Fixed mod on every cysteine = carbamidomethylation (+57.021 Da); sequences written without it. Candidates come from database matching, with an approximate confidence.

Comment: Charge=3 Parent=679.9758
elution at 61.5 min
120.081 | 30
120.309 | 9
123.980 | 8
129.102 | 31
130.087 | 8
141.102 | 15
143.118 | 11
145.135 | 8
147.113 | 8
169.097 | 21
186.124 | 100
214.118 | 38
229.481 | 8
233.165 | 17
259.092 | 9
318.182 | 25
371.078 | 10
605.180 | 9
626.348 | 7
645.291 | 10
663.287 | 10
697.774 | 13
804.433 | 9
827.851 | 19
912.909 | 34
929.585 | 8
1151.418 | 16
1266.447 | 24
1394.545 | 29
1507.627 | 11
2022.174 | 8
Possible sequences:
1) NVGIFLKDDDEEEEEEK [0.99]
Formula: C86H132N20O37
Mass error: -0.3 ppm
Intensity explained: 72%
Bonds covered: 8 of 16
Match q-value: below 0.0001
Organism: Trichoplusia ni
Neutral mass: 2036.906 Da
Order not shown by the fragments: N1-V2, G3-I4, D9-E12
What each peak is:
147.113,y1
663.287,y5
1151.418,y9
1266.447,y10
1394.545,y11
697.774,y11++
1507.627,y12
827.851,y13++
912.909,y15++
214.118,b2
129.102,y1-H2O
130.087,y1-NH3
186.124,a2
259.092,internal EE
318.182,internal GIF
120.081,F immonium

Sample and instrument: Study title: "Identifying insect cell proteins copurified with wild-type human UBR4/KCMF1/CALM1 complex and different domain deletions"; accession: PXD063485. This one is from Trichoplusia ni. Conditions of this sample: strain: High Five cells; material: purified recombinant human UBR4/KCMF1/CALM1 complex with copurified insect proteins; extract: HisTrap affinity and size-exclusion purification. The proteins underwent trypsin digestion. Fragmentation: HCD; instrument: Orbitrap Exploris 480.